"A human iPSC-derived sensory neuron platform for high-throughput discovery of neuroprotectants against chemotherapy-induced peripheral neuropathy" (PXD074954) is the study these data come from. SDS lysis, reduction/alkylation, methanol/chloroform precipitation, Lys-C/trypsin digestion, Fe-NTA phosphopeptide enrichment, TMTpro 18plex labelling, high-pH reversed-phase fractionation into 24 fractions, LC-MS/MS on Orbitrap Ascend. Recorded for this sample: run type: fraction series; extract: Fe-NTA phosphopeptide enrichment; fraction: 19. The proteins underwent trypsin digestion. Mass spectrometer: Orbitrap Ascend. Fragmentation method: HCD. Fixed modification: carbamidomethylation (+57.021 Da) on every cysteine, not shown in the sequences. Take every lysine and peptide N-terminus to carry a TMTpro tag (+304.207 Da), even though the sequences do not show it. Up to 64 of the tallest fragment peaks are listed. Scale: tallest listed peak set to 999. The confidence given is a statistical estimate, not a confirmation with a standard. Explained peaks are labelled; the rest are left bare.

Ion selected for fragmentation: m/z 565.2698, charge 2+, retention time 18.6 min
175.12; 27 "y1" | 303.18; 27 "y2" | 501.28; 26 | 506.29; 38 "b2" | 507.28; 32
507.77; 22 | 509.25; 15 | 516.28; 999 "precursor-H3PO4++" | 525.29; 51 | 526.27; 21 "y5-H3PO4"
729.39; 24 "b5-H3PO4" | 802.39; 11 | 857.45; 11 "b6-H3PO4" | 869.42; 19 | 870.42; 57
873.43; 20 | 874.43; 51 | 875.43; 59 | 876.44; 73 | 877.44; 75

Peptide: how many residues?
7 residues in total.

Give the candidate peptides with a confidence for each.
- SNPGS[Phospho]QR - probable, 95%

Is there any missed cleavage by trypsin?
None.

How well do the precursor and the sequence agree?
Since the calculated m/z is 565.2697, the error works out to +0.1 ppm.

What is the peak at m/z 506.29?
The annotation at m/z 506.29 is b2, which stands for the first 2 residues (SN), charge 1+.